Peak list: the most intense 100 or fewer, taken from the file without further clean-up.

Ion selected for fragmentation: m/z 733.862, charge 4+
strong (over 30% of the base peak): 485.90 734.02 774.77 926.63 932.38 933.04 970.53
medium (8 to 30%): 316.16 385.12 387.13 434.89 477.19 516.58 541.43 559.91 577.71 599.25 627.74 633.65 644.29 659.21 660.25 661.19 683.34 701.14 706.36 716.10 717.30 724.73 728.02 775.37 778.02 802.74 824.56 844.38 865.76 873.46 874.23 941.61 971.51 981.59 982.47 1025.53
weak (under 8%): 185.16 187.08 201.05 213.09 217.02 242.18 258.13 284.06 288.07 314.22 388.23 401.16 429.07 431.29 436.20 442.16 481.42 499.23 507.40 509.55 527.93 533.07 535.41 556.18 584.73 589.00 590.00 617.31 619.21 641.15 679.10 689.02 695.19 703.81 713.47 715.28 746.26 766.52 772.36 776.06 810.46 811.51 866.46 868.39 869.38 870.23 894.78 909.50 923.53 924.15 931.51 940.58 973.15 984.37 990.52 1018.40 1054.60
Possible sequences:
1. IMNHEDHLQFPADVTDVPASAQDLIR (secure)
Theoretical neutral mass: 2931.4185 Da
Cleavages seen: 12 of 25
Observed mass: 2931.419 Da
Fragment annotation:
288.07,y2
401.16,y3
644.29,y5
715.28,y6
802.74,y7
873.46,y8
970.53,y9
485.90,y9++
535.41,y10++
990.52,b8
559.91,b9++
774.77,b13++
824.56,b14++
932.38,b16++
971.51,y9 13C

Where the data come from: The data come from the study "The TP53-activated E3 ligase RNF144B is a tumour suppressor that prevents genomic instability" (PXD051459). Material from Mus musculus was analysed. Sample conditions: material: oncogene-expressing (E1A, HRas G12V) mouse embryonic fibroblasts; genotype: Rnf144b knockdown (shRNA); medium: DMEM with 10% FBS. Digestion enzyme: trypsin. Fragmentation was carried out by HCD, with Orbitrap Eclipse as the instrument. Fragment m/z values are accurate only to about 0.5.